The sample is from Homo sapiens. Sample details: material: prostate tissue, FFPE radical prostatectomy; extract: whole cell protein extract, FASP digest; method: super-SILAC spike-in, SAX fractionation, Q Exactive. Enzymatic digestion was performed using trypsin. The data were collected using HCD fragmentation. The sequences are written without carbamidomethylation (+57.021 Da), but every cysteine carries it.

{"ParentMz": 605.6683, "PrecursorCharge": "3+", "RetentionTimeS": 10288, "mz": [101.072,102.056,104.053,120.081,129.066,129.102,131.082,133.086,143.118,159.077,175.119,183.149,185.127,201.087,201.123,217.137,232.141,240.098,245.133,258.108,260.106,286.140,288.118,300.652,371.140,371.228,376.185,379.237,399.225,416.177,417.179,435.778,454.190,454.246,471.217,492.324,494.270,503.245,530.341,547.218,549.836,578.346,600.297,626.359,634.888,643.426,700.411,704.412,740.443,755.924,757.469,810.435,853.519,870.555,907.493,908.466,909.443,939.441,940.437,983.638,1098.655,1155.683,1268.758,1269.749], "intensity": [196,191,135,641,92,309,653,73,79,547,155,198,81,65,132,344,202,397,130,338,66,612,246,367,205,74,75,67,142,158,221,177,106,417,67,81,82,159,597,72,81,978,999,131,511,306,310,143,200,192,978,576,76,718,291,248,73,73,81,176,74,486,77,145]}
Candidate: SAEQMIGDIINLGLKGR 0.99
Modified residues: none
Monoisotopic mass: 1813.9720 Da
Share of listed intensity explained: 65%
Species: Homo sapiens
Neutral mass: 1813.983 Da
Order not fixed by the main ion series: S1-A2, G13-K15
Assignments:
- 101.072: immonium Q
- 102.056: immonium E
- 104.053: immonium M
- 131.082: a2
- 159.077: b2
- 175.119: y1
- 201.087: int. AE
- 217.137: int. MI-CO
- 232.141: y2
- 240.098: int. EQ-H2O
- 245.133: int. MI
- 258.108: int. EQ
- 260.106: int. QM
- 286.140: int. IGD
- 288.118: b3
- 379.237: y7^2+
- 399.225: int. IGDI
- 416.177: b4
- 417.179: int. MIGD
- 435.778: y8^2+
- 492.324: y9^2+
- 530.341: y5
- 547.218: b5
- 549.836: y10^2+
- 578.346: y11^2+
- 634.888: y12^2+
- 643.426: y6
- 700.411: y13^2+
- 740.443: y7-NH3
- 755.924: y14-NH3^2+
- 757.469: y7
- 853.519: y8-NH3
- 870.555: y8
- 983.638: y9
- 1098.655: y10
- 1155.683: y11
- 1268.758: y12